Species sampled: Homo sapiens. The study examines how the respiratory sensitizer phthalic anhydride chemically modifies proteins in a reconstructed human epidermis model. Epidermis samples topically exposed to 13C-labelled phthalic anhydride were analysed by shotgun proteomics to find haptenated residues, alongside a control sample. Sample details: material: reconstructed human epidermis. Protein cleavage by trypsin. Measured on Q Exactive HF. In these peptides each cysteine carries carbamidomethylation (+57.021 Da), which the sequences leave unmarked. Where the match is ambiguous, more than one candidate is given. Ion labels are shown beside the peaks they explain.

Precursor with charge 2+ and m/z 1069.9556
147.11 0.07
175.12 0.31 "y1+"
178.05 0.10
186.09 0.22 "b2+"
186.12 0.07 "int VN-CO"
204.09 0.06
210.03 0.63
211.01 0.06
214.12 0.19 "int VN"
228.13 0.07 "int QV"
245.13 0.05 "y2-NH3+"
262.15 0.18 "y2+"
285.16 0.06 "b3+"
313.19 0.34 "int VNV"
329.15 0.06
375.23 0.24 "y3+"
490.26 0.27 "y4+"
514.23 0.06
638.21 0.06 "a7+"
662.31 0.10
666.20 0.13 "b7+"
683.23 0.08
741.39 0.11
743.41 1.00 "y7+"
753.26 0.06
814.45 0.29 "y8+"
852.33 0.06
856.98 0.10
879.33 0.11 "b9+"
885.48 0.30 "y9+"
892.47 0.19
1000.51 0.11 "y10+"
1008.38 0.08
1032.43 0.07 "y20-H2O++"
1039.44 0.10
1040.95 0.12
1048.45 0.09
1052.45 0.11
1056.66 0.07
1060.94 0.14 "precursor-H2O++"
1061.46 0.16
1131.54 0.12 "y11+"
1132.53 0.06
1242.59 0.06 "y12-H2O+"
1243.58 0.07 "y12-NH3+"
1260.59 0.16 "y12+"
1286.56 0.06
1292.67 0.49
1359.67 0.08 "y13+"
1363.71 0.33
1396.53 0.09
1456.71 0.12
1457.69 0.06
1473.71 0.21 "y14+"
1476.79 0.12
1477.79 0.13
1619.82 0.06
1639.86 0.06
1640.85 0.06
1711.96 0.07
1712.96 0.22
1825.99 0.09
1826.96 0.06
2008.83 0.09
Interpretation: GQVGGDVNVEMDAAPGVDLSR plus an iron(III) ion in place of three protons (+52.911 Da), site not determined (90%)
From protein: Keratin, type I cytoskeletal 14 (KRT14, P02533) | Protein positions: 262-282 | Organism: Homo sapiens